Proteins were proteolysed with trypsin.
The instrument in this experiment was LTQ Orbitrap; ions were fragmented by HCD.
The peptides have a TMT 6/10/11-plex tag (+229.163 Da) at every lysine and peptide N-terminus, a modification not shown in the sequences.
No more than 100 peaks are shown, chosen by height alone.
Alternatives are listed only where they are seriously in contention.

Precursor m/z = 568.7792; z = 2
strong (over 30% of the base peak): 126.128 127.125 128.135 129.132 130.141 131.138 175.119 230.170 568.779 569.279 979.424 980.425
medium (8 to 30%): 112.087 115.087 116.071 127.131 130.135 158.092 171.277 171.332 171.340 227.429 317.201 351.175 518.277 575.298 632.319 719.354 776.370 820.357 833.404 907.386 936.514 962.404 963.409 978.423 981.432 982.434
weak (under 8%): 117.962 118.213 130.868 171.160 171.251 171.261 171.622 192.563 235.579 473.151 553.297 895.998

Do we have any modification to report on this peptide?
Modifications to report: none.

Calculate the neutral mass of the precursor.
Using (m/z − 1.00728) × 2, the mass is 1135.544 Da.

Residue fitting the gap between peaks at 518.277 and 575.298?
Observed difference: 57.021. Matching residue: glycine (G). Residue mass: 57.021.

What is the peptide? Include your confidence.
SGGSGGSGGER [very strong]

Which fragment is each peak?
imm. R-NH3 at 112.087, reporter ion at 126.128, reporter ion at 127.125, reporter ion at 127.131, reporter ion at 128.135, reporter ion at 129.132, reporter ion at 130.135, reporter ion at 130.141, reporter ion at 131.138, y1-NH3+ at 158.092, y1+ at 175.119, whole tag at 230.170, b1+ at 317.201, b4+ at 518.277, prec++ at 568.779, prec++ 13C at 569.279, b5+ at 575.298, b6+ at 632.319, b7+ at 719.354, b8+ at 776.370, y10+ at 820.357, b9+ at 833.404

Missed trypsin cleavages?
None present.

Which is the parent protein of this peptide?
U4/U6.U5 tri-snRNP-associated protein 1 (SART1, O43290), residues 42 to 52.

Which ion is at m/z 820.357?
m/z 820.357 is labelled y10+, which refers to the last 10 residues (GGSGGSGGER), charge 1+.